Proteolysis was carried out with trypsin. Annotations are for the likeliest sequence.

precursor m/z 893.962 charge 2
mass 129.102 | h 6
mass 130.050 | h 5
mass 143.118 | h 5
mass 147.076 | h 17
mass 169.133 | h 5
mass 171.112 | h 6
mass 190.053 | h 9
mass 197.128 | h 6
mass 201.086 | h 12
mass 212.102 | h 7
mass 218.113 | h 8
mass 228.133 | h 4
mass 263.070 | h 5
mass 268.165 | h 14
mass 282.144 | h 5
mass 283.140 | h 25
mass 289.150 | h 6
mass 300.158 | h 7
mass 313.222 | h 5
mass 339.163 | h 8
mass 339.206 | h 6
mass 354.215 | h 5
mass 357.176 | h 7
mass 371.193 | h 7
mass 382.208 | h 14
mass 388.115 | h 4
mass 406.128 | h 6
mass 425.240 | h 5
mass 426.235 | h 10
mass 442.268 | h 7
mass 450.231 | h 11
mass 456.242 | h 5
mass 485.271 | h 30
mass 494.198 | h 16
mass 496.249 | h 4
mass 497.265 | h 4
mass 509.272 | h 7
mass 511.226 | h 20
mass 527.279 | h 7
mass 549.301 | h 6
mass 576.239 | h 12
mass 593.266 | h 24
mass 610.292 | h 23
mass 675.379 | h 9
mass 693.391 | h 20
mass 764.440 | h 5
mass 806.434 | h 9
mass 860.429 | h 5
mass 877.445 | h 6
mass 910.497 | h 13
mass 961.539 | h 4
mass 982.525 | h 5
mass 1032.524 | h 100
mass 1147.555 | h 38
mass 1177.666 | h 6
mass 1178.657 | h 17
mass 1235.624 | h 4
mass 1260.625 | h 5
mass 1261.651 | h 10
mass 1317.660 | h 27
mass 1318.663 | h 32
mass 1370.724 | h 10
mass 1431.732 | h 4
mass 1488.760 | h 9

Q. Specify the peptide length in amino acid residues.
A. 18 amino acid residues.

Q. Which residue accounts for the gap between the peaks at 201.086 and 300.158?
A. That is a gap of 99.072, so it matches valine (V) (residue mass 99.068).

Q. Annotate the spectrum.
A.
- y4, 450.231
- y5, 549.301
- y8, 806.434
- y10, 1032.524
- y11, 1147.555
- y12, 1260.625
- y13, 1317.660
- b2, 201.086
- b3, 300.158
- b4, 357.176
- b6, 527.279
- b3-18, 282.144
- b4-18, 339.163
- b6-18, 509.272
- AVG internal, 228.133
- y13 M+1, 1318.663

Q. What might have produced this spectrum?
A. EAVGLGIDPESAVVTSSR, high

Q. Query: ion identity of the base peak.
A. What appears at m/z 1032.524 is y10, namely the last 10 residues (PESAVVTSSR), charge 1+.

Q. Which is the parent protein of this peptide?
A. Uncharacterized protein (SMACR_04676, A0A8S8ZTE4), residues 333 to 350.

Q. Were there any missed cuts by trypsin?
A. No missed cleavages.